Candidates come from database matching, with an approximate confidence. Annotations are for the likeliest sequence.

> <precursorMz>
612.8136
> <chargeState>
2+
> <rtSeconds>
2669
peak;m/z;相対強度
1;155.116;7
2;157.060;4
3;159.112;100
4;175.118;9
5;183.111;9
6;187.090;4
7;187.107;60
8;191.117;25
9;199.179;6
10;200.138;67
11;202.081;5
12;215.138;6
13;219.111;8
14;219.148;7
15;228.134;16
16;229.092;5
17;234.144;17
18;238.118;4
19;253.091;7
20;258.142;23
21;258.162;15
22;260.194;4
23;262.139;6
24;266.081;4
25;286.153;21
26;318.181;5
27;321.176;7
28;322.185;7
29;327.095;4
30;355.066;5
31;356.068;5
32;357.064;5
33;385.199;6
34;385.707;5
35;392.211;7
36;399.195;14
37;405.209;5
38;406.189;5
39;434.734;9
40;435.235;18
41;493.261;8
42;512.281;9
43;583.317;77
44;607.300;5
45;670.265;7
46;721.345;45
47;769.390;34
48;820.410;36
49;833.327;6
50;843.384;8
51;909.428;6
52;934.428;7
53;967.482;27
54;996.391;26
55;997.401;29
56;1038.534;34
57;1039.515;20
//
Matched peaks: 234.14 = y2 | 321.18 = y3 | 392.21 = y4 | 493.26 = y5 | 607.30 = y6 | 721.35 = y7 | 820.41 = y8 | 967.48 = y9 | 1038.53 = y10 | 187.11 = b2 | 258.14 = b3 | 405.21 = b4 | 159.11 = a2 | 191.12 = internal AF-CO | 219.11 = internal AF | 229.09 = internal NN | 318.18 = internal VAF
Sequence: SVAFVNNTASSK
How sure: 99%
Modified residues: none | Formula: C52H85N15O19 | Precursor error: -1.6 ppm | Explained intensity: 45% | Measured neutral mass: 1223.613 Da | Termini: one end was not made by the enzyme | Stretches of unproven order: S1-V2, S11-K12

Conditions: The digestion used trypsin. Acquired on Q Exactive.